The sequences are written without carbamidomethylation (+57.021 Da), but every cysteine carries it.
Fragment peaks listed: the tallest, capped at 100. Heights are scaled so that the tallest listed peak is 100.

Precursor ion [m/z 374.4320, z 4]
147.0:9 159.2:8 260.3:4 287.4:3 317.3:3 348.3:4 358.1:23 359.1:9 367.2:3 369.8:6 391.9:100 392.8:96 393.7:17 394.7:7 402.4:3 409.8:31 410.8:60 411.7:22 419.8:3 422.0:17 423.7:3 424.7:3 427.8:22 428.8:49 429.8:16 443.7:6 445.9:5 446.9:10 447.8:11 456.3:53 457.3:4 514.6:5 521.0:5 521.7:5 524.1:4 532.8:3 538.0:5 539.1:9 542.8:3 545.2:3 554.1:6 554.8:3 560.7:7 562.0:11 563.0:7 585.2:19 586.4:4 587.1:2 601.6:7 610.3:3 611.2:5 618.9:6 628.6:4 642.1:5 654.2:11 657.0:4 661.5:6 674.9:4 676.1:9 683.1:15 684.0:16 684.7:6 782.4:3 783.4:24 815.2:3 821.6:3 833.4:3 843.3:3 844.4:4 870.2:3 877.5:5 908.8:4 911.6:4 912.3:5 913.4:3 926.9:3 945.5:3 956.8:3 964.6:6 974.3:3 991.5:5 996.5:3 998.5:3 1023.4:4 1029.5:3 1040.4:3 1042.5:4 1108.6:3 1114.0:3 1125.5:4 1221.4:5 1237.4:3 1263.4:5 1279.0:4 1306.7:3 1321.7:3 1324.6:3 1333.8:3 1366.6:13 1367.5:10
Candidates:
1) ESHPADKEEVPEK: 0.99
Elemental formula: C63H99N17O25; Theoretical neutral mass: 1493.6998 Da; Mass error: -0.6 ppm; Explained intensity: 27%; Bond coverage: 5 of 12; Measured neutral mass: 1493.699 Da; Residues the ladder does not order: E1-H3, P4-A5, E9-K13
Fragment annotation: c1+ or y1+ = 147.0, z6++ = 358.1, c7++ = 391.9, z7++ = 422.0, z4+ or c8++ = 456.3, c5+ = 539.1, z5+ = 585.2, c6+ = 654.2, c12++ or y12++ = 683.1, z10+ = 1125.5

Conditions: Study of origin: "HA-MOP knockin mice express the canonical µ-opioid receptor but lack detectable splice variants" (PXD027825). Origin (species): Mus musculus. Enzyme used for proteolysis: trypsin. For these measurements the instrument was LTQ Orbitrap Velos and fragmentation was done by ETD. Fragment tolerance: 0.5 m/z.